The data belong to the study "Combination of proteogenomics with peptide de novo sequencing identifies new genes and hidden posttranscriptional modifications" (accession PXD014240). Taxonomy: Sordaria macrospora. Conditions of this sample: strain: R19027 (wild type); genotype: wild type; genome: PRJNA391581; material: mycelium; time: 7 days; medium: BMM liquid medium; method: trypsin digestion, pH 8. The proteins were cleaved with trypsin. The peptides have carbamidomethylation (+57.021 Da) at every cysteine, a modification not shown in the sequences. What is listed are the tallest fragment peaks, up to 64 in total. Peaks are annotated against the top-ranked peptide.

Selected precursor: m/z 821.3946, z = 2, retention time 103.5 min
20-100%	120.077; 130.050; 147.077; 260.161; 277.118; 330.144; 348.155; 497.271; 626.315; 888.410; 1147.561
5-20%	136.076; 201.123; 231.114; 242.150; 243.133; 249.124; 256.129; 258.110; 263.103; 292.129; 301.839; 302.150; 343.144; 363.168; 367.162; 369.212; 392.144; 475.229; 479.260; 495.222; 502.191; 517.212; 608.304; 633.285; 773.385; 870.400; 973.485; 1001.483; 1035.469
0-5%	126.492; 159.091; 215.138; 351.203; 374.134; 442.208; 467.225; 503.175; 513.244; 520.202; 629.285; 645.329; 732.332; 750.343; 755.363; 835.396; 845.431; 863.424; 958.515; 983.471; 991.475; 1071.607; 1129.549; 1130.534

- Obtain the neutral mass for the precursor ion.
  1640.775 Da, where the mass equals 2 times (m/z − 1.00728).

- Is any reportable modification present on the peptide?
  No modifications to list.

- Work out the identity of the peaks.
  147.077  y1
130.050  y1-NH3
348.155  b3
277.118  b2
1147.561  y10
330.144  b3-H2O
626.315  int PGTLQE
497.271  int PGTLQ
260.161  y2
249.124  a2
302.150  int FPG
973.485  b9-H2O
633.285  y5-H2O
263.103  int FD
495.222  b4
256.129  int PGT
258.110  int QE
242.150  y2-H2O
243.133  y2-NH3
392.144  int EFD
369.212  int PGTL
374.134  int EFD-H2O
1129.549  y10-H2O
863.424  b8
467.225  a4
520.202  int QEFD
215.138  int TL
1130.534  y10-NH3
991.475  b9
732.332  b7-H2O
750.343  b7

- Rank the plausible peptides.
  EFAFPGTLQEFDIQ
Chance of being right: 99%

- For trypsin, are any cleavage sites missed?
  The peptide contains none.

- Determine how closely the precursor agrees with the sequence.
  The m/z should be 821.3934 in theory, so the error is +1.5 ppm.

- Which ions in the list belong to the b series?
  b2, b3, b4, b7, b8 and b9.

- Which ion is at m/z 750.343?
  The m/z 750.343 peak is b7, meaning the first 7 residues (EFAFPGT), charge 1+.